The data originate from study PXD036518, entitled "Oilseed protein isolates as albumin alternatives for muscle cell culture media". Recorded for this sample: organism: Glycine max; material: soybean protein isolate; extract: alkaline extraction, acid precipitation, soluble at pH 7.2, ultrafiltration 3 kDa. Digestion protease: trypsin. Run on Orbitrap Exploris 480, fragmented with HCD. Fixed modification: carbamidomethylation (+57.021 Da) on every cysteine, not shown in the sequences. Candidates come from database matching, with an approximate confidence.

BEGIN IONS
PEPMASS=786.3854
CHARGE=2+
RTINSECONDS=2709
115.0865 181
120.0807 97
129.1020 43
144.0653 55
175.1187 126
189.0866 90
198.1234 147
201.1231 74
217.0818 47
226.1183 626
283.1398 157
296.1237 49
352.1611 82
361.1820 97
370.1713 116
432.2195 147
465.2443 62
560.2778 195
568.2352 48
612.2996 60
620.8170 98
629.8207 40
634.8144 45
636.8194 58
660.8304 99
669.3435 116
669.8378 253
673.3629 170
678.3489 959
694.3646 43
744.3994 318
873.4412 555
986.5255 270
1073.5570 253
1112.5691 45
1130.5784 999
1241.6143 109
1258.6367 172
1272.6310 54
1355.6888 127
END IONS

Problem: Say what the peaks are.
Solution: 175.12 [y1], 189.09 [a2], 198.12 [PQ-CO internal], 201.12 [SI internal], 217.08 [b2], 226.12 [PQ internal], 283.14 [PQG internal], 296.12 [b3-H2O], 361.18 [y3], 370.17 [PQGS internal], 432.22 [y4], 560.28 [y5], 568.24 [b6-H2O], 612.30 [PQGSIE internal], 620.82 [y12-H2O(2+)], 629.82 [y12(2+)], 669.34 [y13-H2O(2+)], 669.84 [y13-NH3(2+)], 673.36 [y6], 678.35 [y13(2+)], 744.40 [y7], 873.44 [y8], 986.53 [y9], 1073.56 [y10], 1112.57 [y11-H2O], 1130.58 [y11], 1241.61 [y12-NH3], 1258.64 [y12], 1355.69 [y13]

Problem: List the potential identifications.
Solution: DTPQGSIEALQAGER
Estimated probability: 0.99